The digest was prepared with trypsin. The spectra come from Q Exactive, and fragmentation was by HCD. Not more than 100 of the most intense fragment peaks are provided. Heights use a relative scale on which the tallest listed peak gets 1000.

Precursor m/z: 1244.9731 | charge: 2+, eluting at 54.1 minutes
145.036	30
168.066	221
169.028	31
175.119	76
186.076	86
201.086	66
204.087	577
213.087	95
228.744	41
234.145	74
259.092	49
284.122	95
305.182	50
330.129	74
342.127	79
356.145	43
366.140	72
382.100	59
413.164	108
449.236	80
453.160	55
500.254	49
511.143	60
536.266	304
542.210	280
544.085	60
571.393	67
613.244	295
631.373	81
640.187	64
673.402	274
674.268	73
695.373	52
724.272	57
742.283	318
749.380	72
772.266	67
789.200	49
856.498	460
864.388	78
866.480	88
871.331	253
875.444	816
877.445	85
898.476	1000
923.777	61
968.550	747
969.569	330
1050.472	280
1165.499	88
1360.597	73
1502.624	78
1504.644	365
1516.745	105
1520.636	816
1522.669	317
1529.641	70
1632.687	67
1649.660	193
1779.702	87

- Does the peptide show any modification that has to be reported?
  Yes. Mods: phosphorylation on T3.

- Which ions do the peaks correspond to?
  y2 +SK = 234.145; y3 +A = 305.182; y5 +GS = 449.236; y6 +S = 536.266; y8 +NV = 749.380; y11 +GED = 1050.472; y12 +D = 1165.499; y15 +PEE = 1520.636; b2 +AE = 201.086; b3 +T(ph) = 382.100; b4 +E = 511.143; b5 +E = 640.187; y15-H2O = 1502.624; b3-H3PO4 = 284.122; b4-H3PO4 = 413.164; b5-H3PO4 = 542.210; b6-H3PO4 = 613.244; b7-H3PO4 = 742.283; b8-H3PO4 = 871.331; int(EEA) = 330.129; int(EEP) = 356.145

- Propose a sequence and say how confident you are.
  AET(ph)EEAEEPEEDGEDNVSGSASK
Match probability: 98%
Other candidates: none

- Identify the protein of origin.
  Microtubule-associated protein 1B (Map1b, P15205), residues 939 to 961.

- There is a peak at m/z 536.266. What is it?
  mz=536.266; ion=y6; description=the last 6 residues (SGSASK), charge 1+